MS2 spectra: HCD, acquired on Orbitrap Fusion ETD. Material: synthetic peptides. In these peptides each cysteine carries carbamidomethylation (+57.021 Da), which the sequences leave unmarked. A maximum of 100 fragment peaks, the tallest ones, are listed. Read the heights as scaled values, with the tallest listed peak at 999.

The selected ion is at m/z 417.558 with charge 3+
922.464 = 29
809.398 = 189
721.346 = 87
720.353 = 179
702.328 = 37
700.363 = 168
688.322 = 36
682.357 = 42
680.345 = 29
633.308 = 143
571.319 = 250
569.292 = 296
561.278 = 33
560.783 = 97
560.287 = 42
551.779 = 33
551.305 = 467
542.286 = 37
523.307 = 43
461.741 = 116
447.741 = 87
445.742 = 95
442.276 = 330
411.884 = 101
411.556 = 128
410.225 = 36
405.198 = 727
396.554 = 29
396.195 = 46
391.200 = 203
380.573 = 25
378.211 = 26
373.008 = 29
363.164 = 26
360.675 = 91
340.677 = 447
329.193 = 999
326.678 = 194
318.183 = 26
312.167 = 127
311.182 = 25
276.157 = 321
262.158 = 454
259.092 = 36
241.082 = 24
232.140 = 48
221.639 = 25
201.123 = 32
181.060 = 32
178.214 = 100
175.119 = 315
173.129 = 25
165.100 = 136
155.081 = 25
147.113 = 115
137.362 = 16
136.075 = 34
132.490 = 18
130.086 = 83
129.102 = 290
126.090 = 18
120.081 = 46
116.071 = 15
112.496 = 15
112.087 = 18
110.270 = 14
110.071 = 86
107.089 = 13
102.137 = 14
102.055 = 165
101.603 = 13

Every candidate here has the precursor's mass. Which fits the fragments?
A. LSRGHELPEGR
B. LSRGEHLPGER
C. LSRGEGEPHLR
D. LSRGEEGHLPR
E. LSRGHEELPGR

Option E.

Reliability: 99%
Ions assigned: immonium E 102.055; immonium H 110.071; immonium R-NH3 112.087; internal PG 155.081; y3++ 165.100; a2+ 173.129; y1+ 175.119; b2+ 201.123; y4++ 221.639; y2+ 232.140; internal EE-H2O 241.082; internal EE 259.092; b5++ 276.157; y3-H2O+ 311.182; y3-NH3+ 312.167; y3+ 329.193; b6++ 340.677; b7-H2O++ 396.195; b7++ 405.198; parent-H2O+++ 411.556; parent-NH3+++ 411.884; y4+ 442.276; b8++ 461.741; a5+ 523.307; b5+ 551.305; y10-H2O++ 560.287; y10-NH3++ 560.783; y10++ 569.292; y5+ 571.319; b6+ 680.345; y6-H2O+ 682.357; y6+ 700.363; b7+ 809.398; b8+ 922.464